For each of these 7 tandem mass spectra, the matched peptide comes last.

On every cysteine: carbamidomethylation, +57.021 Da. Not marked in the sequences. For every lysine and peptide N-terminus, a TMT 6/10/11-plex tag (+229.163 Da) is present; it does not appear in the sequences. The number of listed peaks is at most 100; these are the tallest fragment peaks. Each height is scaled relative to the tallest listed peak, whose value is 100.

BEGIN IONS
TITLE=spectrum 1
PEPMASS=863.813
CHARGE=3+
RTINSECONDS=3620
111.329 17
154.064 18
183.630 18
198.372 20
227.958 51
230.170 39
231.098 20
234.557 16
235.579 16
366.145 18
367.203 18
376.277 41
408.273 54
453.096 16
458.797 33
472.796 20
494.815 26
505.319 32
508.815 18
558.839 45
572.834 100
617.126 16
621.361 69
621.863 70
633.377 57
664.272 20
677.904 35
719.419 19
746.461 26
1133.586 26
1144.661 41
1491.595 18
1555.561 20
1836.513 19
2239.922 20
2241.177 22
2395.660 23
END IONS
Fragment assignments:
ion	m/z
whole tag	230.170
TE internal	231.098
y1	376.277
b3^2	408.273
b4^2	472.796
y2	505.319
b6^2	572.834
b7^2	621.361
b7^2 13C	621.863
y3	633.377
b8^2	677.904
b9-H2O^2	719.419
y4	746.461
y7	1133.586
b6	1144.661
ID: KIDEAEPLTEEEIQEK selected as M+1
Chance of being right: 0.99
Bond coverage: 10 of 15

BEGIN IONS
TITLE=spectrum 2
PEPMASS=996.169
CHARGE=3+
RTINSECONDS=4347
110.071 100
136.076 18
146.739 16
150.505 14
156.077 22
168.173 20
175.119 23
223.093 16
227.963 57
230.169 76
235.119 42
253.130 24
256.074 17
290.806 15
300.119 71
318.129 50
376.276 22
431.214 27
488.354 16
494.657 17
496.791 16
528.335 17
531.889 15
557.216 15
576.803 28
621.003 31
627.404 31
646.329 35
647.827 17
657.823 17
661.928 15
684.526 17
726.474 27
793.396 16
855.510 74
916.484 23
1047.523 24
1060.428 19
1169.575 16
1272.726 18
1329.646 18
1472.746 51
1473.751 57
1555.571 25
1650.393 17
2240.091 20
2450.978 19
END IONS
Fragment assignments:
ion	m/z
immonium H	110.071
y1	175.119
whole tag	230.169
b7^2	496.791
b3	528.335
b8^2	576.803
b4	627.404
b5	726.474
b6	855.510
y9	916.484
y10	1047.523
b19-H2O^2	1169.575
y14	1472.746
y14 13C	1473.751
ID: GLQVVEHCCSIPSLQMGETVANVAR selected as M+2
Chance of being right: 0.85
Not ruled out: something else (0.15)
Bond coverage: 10 of 24

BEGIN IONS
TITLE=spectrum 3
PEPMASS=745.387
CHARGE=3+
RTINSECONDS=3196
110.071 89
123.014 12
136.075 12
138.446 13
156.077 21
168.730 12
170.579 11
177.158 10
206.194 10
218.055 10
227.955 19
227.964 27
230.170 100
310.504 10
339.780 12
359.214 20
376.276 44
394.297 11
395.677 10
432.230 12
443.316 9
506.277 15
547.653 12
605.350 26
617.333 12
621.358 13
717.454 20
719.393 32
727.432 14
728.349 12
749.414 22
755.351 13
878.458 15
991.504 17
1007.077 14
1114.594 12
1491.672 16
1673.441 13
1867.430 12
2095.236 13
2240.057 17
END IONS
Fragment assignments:
ion	m/z
immonium H	110.071
whole tag	230.170
b1	359.214
y1	376.276
b2	506.277
b3	605.350
y3	621.358
b4	719.393
y4	749.414
y5	878.458
b7	991.504
ID: EFVNSQGLNHEQNMK selected as M+1
Chance of being right: 0.99
Bond coverage: 9 of 14

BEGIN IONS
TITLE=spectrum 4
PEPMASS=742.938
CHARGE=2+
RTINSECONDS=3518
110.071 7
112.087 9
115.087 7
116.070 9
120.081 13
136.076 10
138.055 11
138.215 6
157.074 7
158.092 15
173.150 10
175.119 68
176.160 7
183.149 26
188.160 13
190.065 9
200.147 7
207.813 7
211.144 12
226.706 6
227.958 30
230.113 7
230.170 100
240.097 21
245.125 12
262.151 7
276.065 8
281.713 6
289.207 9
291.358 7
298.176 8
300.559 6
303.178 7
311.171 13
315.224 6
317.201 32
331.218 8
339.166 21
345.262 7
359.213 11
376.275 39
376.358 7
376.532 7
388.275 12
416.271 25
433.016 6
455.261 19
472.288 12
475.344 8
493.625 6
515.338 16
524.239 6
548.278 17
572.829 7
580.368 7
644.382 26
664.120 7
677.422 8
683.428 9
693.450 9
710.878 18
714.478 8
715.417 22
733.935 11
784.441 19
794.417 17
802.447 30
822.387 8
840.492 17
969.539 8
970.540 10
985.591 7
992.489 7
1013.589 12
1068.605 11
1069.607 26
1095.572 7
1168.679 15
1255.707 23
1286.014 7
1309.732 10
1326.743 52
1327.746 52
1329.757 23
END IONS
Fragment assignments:
ion	m/z
immonium R-NH3	112.087
y1-NH3	158.092
y1	175.119
whole tag	230.170
y2-NH3	245.125
y2	262.151
a1	289.207
SPI internal	298.176
b1	317.201
a2	388.275
b2	416.271
y4-NH3	455.261
y4	472.288
b3	515.338
b4	644.382
b5	715.417
b6-H2O	784.441
b6	802.447
y8	840.492
y9	969.539
y9 13C	970.540
y10	1068.605
y10 13C	1069.607
ID: SVVEASPIPLSR selected as M+1
Chance of being right: 0.99
Bond coverage: 9 of 11

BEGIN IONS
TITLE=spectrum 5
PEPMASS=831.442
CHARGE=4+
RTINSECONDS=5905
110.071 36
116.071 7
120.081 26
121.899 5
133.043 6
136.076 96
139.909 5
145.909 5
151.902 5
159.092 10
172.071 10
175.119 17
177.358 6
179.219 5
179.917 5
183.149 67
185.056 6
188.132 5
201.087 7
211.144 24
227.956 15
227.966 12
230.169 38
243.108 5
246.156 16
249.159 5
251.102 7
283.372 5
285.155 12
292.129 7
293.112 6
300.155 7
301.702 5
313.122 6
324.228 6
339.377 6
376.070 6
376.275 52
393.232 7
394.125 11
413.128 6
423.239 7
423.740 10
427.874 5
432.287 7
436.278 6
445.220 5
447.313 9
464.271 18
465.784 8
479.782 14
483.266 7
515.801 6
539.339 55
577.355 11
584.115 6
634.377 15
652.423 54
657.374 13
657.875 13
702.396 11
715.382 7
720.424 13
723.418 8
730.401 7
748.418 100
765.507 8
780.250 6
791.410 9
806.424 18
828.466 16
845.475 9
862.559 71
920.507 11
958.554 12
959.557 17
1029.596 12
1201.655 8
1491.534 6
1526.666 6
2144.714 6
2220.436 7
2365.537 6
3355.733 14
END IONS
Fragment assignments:
ion	m/z
immonium Y	136.076
GN internal	172.071
PI-CO internal	183.149
AE internal	201.087
PI internal	211.144
whole tag	230.169
AGN internal	243.108
LGN internal	285.155
YQ internal	292.129
EY internal	293.112
PIL internal	324.228
y1	376.275
b1	393.232
YDD internal	394.125
a2	436.278
b2	464.271
y2	539.339
b3	577.355
b4	634.377
y3	652.423
a5	720.424
b5	748.418
y4	765.507
b6	845.475
y5	862.559
b7	958.554
b7 13C	959.557
b8	1029.596
ID: YALGNPIAGNLYQAEYDDYVPILYK selected as M+1
Chance of being right: 0.95
Bond coverage: 13 of 24

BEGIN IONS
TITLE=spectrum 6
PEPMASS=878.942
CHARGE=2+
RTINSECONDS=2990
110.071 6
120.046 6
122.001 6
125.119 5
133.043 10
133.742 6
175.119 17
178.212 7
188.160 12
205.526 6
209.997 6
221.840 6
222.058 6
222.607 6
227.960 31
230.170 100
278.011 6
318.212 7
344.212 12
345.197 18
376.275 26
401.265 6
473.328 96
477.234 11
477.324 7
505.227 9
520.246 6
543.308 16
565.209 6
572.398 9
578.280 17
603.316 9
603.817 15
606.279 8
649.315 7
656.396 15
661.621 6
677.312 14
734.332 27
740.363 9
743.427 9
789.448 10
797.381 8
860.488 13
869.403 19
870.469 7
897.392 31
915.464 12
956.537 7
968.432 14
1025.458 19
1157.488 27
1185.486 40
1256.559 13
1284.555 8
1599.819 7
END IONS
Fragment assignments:
ion	m/z
immonium C(cam)	133.043
whole tag	230.170
b1	345.197
y1	376.275
y2	473.328
a2	477.234
b2	505.227
y3	572.398
a3	578.280
b3	606.279
a4	649.315
b4	677.312
b5	734.332
y5	789.448
y6	860.488
a6	869.403
b6	897.392
b7	968.432
b8	1025.458
a9	1157.488
b9	1185.486
a10	1256.559
b10	1284.555
ID: N(+0.98)CTAGYAGCVPK
Chance of being right: 0.99
Bond coverage: 11 of 11

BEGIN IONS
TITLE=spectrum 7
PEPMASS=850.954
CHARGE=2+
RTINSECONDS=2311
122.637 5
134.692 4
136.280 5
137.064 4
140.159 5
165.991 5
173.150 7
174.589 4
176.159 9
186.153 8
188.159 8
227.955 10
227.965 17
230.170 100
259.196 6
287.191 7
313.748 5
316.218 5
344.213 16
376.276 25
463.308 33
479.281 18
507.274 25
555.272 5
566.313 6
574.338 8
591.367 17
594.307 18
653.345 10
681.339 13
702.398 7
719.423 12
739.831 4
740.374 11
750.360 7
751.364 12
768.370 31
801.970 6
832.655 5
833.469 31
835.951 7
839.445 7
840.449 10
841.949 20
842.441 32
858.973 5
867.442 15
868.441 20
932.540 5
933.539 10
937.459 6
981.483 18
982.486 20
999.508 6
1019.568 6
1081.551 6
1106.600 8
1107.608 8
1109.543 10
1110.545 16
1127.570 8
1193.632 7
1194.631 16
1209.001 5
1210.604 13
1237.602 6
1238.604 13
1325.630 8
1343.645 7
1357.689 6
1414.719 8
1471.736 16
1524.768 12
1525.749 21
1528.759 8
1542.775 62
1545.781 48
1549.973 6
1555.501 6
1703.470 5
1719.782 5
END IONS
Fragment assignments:
ion	m/z
whole tag	230.170
a1	259.196
b1	287.191
a2	316.218
b2	344.213
y1	376.276
y2	463.308
a3	479.281
b3	507.274
a4	566.313
y3-NH3	574.338
y3	591.367
b4	594.307
a5	653.345
b5	681.339
y4-NH3	702.398
y4	719.423
a6	740.374
b6-H2O	750.360
b6-H2O 13C	751.364
b6	768.370
y5	833.469
a7	839.445
a7 13C	840.449
precursor-NH3^2	841.949
b7	867.442
b7 13C	868.441
y6	932.540
y6 13C	933.539
b8	981.483
b8 13C	982.486
y7	1019.568
a9	1081.551
y8	1106.600
y8 13C	1107.608
b9	1109.543
b9 13C	1110.545
y9	1193.632
y9 13C	1194.631
b10	1237.602
b10 13C	1238.604
ID: GGYSSSVNQQSK selected as M+1
Chance of being right: 0.99
Bond coverage: 11 of 11

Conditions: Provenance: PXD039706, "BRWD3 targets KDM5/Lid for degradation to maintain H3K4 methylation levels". Species of origin: Drosophila melanogaster. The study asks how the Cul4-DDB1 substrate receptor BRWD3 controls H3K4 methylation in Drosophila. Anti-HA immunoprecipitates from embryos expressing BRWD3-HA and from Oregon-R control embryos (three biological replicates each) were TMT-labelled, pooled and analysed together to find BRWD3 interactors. Recorded for this sample: material: embryos; time: 18-24 h after egg laying; extract: anti-HA immunoprecipitation; mixed conditions: BRWD3-HA IP and Oregon-R control IP, 3 replicates each. Protease used: trypsin. Which instrument and fragmentation? Orbitrap Fusion and HCD.